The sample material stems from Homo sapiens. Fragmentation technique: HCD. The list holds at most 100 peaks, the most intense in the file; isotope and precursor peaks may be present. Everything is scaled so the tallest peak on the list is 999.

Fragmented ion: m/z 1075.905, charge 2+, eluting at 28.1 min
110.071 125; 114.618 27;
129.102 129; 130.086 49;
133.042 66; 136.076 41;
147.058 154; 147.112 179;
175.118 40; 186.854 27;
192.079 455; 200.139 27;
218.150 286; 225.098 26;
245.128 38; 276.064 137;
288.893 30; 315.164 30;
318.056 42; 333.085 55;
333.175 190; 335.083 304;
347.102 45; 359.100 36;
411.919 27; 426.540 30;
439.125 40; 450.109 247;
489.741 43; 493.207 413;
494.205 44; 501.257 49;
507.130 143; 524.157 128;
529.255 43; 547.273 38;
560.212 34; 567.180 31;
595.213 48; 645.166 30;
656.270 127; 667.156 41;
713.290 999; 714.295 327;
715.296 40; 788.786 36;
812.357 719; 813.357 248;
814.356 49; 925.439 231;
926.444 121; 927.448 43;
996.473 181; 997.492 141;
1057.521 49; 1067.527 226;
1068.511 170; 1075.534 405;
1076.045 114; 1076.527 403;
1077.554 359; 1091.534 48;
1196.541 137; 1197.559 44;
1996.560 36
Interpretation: [+43.0058]-MC[+57.0215]DGC[+57.0215]C[+57.0215]QEAAIVGYC[+57.0215]DAK, probability 99%
PTMs: carbamylation on the N-terminus, carbamidomethylation on C2, carbamidomethylation on C5, carbamidomethylation on C6 and carbamidomethylation on C15; Elemental formula: C83H131N25O32S5; Calculated monoisotopic mass: 2149.7996 Da; Cleavages seen: 13 of 17; Source protein: Profilin-2 (PFN2, P35080); Location: 12-29; Protein's organism: Homo sapiens; Observed mass: 2149.795 Da; Residues the ladder does not order: M1-C2, C6-A9
Peak assignments:
mz,ion
147.112,y1
218.150,y2
333.175,y3
493.207,y4
656.270,y5
713.290,y6
812.357,y7
925.439,y8
996.473,y9
335.083,b2
450.109,b3
507.130,b4
667.156,b5
129.102,y1-H2O
130.086,y1-NH3
200.139,y2-H2O
315.164,y3-H2O
489.741,y9-H2O++
147.058,a1
276.064,C[+57.0215]D internal
333.085,C[+57.0215]DG internal
347.102,C[+57.0215]DA internal
439.125,YC[+57.0215]D internal
133.042,imm. C(cam)
136.076,imm. Y
714.295,y6 13C
715.296,y6 13C2
813.357,y7 13C
814.356,y7 13C2
926.444,y8 13C
927.448,y8 13C2